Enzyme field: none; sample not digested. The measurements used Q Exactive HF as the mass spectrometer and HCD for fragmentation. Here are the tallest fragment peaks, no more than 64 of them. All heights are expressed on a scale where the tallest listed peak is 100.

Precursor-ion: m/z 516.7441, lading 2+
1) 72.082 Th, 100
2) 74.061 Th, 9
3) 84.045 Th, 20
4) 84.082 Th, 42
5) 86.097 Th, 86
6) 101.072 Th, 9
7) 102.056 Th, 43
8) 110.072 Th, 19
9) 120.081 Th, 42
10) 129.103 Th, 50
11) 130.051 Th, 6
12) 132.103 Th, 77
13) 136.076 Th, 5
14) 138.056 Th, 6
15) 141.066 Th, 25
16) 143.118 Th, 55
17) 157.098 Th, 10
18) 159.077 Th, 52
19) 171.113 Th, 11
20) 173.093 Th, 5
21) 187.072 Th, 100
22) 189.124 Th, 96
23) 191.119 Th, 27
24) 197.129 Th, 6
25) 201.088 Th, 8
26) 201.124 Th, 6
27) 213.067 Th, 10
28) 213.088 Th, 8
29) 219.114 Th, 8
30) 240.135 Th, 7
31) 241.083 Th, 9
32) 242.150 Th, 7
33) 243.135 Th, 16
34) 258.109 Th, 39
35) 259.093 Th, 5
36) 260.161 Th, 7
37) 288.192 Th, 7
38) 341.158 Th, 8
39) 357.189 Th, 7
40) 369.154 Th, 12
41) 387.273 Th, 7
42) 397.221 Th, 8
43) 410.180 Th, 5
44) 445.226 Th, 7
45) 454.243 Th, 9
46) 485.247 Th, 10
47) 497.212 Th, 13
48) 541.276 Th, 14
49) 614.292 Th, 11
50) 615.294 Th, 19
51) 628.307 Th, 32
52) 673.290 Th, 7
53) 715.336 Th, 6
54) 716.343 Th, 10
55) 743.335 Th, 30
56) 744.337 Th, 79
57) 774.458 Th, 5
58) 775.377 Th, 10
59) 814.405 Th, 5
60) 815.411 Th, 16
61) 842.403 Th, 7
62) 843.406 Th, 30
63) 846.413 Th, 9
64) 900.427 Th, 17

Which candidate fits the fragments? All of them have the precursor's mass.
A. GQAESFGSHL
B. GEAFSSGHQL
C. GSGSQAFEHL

Option: B; peptide: GEAFSSGHQL. The b and y ions that match come to 1 for A, 10 for B and 1 for C.

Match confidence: confident, 99%
Marked peaks:
m/z 84.045: Imm-E-H2O
m/z 86.097: Imm-L/I
m/z 101.072: Imm-Q
m/z 102.056: Imm-E
m/z 110.072: Imm-H
m/z 120.081: Imm-F
m/z 132.103: y1
m/z 159.077: a2
m/z 187.072: b2
m/z 242.150: y2-H2O
m/z 243.135: y2-NH3
m/z 258.109: b3
m/z 260.161: y2
m/z 369.154: int(SSGH)
m/z 397.221: y3
m/z 410.180: int(SGHQ)
m/z 454.243: y4
m/z 541.276: y5
m/z 628.307: y6
m/z 775.377: y7
m/z 846.413: y8
Apparently also in the isolation window: REAQEEVGL, 2+, precursor 515.77. Ions: y2 189.124, y3 288.192, b3 357.189, b4 485.247, b5 614.292, b6 743.335, b7 842.403